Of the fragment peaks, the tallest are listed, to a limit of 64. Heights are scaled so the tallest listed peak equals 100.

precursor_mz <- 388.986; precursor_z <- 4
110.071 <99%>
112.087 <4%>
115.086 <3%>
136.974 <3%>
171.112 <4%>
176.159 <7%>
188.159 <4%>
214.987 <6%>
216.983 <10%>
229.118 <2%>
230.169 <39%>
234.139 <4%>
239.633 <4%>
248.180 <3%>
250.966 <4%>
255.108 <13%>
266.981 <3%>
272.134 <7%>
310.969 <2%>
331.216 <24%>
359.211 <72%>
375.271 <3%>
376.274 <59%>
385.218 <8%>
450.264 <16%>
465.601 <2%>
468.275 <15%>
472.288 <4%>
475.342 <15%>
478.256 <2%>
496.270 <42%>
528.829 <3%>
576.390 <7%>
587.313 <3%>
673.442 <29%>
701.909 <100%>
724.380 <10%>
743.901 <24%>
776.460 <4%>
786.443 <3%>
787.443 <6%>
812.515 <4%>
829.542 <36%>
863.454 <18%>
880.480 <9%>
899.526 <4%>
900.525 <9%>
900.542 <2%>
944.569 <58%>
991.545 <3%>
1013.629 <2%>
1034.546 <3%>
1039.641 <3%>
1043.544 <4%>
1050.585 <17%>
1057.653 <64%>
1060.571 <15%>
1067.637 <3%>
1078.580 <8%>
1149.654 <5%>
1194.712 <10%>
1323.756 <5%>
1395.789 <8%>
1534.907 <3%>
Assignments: 110.071 imm H, 112.087 imm R-17, 229.118 int(LD), 230.169 cleaved tag, 239.633 b2-18^2+, 272.134 int(DR), 331.216 a1, 359.211 b1, 376.274 y1, 385.218 int(LDR), 468.275 a2, 475.342 y2, 478.256 b2-18, 496.270 b2, 576.390 y3, 673.442 y4, 724.380 b4, 812.515 y5-17, 829.542 y5, 863.454 b5-17, 880.480 b5, 944.569 y6, 1039.641 y7-18, 1050.585 a7, 1057.653 y7, 1060.571 b7-18, 1078.580 b7, 1194.712 y8
Top hit: [TMT6plex]-EHLDRPTVK[TMT6plex] 0.99
Calculated mass: 1551.9139 Da; Cleavages seen: 8 of 8; Protein match: Coiled-coil domain-containing protein 105 (NEMVEDRAFT_v1g195162, A7T0F2); Protein positions: 312-320; Measured neutral mass: 1551.915 Da; Order taken from the database: none

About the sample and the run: Sample origin: Nematostella vectensis. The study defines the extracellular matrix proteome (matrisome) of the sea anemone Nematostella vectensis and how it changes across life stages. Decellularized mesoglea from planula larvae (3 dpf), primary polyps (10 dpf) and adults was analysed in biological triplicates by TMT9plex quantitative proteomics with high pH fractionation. The sample: material: decellularized mesoglea (extracellular matrix). Protease used: trypsin. These spectra were measured on Q Exactive.